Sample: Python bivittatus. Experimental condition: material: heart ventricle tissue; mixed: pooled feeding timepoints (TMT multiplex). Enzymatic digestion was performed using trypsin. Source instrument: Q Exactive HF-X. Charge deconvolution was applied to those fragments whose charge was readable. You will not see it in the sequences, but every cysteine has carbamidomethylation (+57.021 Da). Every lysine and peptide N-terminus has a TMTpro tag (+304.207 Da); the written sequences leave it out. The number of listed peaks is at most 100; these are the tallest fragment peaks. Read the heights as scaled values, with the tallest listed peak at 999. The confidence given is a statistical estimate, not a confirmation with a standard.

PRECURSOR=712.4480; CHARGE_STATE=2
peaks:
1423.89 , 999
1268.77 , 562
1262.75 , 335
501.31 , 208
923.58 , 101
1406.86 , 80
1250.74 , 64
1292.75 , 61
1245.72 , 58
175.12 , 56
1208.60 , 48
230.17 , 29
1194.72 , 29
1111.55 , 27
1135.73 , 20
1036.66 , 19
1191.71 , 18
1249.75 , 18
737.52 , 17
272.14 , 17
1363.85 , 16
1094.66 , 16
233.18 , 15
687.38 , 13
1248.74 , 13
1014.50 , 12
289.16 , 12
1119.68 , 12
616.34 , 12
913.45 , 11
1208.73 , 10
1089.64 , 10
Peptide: KADLVNR
Confidence: 0.99
Not ruled out: none
Formula: C50[13C]14H112N14[15N]4O17
Calculated mass: 1422.8804 Da
Order taken from the database: none
Matched peaks: p (1423.89); y(4) (501.31); b(3) (923.58); y(1) (175.12); b(5) (1135.73); b(4) (1036.66); b(1) (737.52); y(2)-NH3 (272.14); y(6) (687.38); y(2) (289.16); y(5) (616.34)